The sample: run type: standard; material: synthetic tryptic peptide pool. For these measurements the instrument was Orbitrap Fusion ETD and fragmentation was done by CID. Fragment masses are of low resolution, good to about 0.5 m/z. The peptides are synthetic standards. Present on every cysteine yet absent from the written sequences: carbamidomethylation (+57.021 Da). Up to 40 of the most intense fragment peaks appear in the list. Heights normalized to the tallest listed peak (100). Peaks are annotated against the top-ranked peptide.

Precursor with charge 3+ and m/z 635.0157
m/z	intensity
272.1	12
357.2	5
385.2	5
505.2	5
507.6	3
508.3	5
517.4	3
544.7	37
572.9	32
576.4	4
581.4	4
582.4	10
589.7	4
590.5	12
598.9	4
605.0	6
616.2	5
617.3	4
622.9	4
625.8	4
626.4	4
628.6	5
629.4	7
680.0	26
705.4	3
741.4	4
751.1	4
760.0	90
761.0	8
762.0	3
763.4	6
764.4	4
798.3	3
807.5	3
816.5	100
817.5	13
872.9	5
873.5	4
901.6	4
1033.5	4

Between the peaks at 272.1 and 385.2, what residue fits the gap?
Measured gap 113.1 versus residue mass 113.1: a match to leucine or isoleucine (L/I).

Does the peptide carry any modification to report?
Negative.

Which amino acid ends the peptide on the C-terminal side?
K (lysine).

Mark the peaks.
- 544.7: y10^2
- 572.9: y11^2
- 680.0: y13^2
- 760.0: y14^2
- 582.4: y16^3
- 272.1: b3
- 385.2: b4
- 741.4: b7-H2O
- 816.5: b8 or y15^2

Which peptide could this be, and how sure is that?
TGIICTIGPASRSVETLK
Certainty: 99%
Competing matches: nothing close